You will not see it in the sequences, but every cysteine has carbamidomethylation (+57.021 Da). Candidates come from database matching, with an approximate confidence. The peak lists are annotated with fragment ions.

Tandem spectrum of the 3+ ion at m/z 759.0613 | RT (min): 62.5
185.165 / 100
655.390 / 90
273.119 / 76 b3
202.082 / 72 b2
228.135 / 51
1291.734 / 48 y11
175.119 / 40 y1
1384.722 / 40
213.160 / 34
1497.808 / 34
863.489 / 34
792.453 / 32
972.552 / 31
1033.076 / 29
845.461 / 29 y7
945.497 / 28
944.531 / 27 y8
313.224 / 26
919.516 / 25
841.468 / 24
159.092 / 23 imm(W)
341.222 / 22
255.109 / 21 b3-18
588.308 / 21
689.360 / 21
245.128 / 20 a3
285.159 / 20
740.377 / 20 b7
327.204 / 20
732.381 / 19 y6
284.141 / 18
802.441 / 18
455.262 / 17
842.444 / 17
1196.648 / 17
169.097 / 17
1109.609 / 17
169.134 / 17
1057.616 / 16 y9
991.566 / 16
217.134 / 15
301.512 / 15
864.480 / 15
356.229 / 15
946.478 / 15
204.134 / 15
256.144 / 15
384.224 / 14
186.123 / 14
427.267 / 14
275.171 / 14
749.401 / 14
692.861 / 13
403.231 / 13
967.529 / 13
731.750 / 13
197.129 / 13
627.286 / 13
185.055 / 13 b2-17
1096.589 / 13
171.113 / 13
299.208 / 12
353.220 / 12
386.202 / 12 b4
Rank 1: NSALPWADEPHLVLWQAATR, probability 99%
PTMs: none | Precursor mass error: +3.3 ppm | Intensity explained: 28% | Observed mass: 2274.162 Da | Residues whose order the peaks leave open: N1-S2, P5-A7, D8-E9, P10-H11, W15-T19

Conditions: Sample: Streptomyces peucetius subsp. caesius. The peptides result from digestion with trypsin. Instrument used: Q Exactive HF. Fragmentation used: HCD.